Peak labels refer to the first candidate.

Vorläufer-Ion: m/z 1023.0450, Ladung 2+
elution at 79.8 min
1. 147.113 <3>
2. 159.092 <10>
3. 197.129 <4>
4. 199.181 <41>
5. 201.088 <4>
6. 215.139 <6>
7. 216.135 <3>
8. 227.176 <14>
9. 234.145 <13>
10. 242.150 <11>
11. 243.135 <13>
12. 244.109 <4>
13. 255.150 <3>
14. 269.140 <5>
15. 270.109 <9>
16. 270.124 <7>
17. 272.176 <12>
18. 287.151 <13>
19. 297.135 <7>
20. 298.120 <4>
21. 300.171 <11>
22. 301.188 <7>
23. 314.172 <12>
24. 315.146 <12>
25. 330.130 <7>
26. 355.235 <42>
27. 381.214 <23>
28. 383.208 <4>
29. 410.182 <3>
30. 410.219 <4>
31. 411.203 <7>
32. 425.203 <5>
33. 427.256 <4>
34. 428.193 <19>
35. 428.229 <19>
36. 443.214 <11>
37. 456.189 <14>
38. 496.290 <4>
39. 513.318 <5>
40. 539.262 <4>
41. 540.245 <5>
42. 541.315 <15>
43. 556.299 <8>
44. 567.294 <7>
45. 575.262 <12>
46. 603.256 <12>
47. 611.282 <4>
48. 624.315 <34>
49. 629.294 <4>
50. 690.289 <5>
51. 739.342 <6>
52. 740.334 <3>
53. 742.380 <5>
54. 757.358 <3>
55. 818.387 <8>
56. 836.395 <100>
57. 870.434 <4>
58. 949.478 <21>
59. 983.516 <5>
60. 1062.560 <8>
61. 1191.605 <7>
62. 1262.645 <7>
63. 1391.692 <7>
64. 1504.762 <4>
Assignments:
147.113 y1 +K
234.145 y2 +S
381.214 y3 +F
567.294 y4 +W
624.315 y5 +G
739.342 y6 +D
836.395 y7 +P
949.478 y8 +I
1062.560 y9 +I
1191.605 y10 +E
1262.645 y11 +A
1391.692 y12 +E
1504.762 y13 +L
227.176 b2 +II
355.235 b3 +Q
541.315 b4 +W
983.516 b8
216.135 y2-H2O
818.387 y7-H2O
199.181 a2
513.318 a4
201.088 int(EA)
215.139 int(LE-CO)
242.150 int(IQ)
243.135 int(LE)
244.109 int(GW)
270.109 int(PDG)
272.176 int(WL-CO)
287.151 int(QW-CO)
300.171 int(WL)
314.172 int(LEA)
315.146 int(QW)
330.130 int(EAE)
427.256 int(AEII)
428.229 int(IQW)
443.214 int(LEAE)
456.189 int(PDGW)
603.256 int(PDGWF)
690.289 int(PDGWFS)
159.092 Imm-W
Top candidate: IIQWLEAEIIPDGWFSK (99%)
Modified residues: none
Calculated mass: 2044.0670 Da
Error: +4.1 ppm
Matched intensity: 81%
Bonds covered: 15 of 16
Protein match: Follistatin-related protein 1 (FSTL1, Q12841)
Neutral mass: 2044.075 Da
Residues whose order the peaks leave open: none

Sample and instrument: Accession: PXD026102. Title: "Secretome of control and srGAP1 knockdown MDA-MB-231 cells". The sample was obtained from Homo sapiens. Experimental condition: strain: MDA-MB-231; material: conditioned medium (secretome); health: breast cancer; time: 48 h conditioning. The enzyme used for digestion was trypsin. Instrument | Q Exactive HF.